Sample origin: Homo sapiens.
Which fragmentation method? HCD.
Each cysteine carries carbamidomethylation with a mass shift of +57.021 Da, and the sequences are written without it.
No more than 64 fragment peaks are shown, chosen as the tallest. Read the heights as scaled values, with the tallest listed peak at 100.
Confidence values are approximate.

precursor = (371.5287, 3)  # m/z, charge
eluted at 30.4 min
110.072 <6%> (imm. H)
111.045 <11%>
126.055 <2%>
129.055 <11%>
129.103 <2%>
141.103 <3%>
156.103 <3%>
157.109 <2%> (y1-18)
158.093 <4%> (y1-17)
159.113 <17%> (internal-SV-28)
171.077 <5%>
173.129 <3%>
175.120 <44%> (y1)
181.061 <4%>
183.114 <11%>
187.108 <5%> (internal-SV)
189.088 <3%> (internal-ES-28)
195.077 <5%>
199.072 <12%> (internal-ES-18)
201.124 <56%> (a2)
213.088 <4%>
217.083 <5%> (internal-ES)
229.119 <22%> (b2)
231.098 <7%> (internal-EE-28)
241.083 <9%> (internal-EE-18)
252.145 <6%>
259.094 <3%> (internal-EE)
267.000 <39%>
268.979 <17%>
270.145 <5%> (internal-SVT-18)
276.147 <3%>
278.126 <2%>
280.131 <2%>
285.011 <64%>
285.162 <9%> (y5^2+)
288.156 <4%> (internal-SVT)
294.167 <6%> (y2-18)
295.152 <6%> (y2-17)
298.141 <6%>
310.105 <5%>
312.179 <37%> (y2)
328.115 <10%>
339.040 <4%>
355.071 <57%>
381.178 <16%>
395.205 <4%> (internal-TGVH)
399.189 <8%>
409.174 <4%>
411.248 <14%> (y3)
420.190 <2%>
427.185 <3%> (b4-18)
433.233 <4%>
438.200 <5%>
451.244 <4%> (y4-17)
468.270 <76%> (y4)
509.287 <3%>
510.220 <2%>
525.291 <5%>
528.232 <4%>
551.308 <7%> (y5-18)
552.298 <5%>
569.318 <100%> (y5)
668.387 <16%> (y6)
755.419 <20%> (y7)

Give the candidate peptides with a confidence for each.
VEESVTGVHR, probability 99%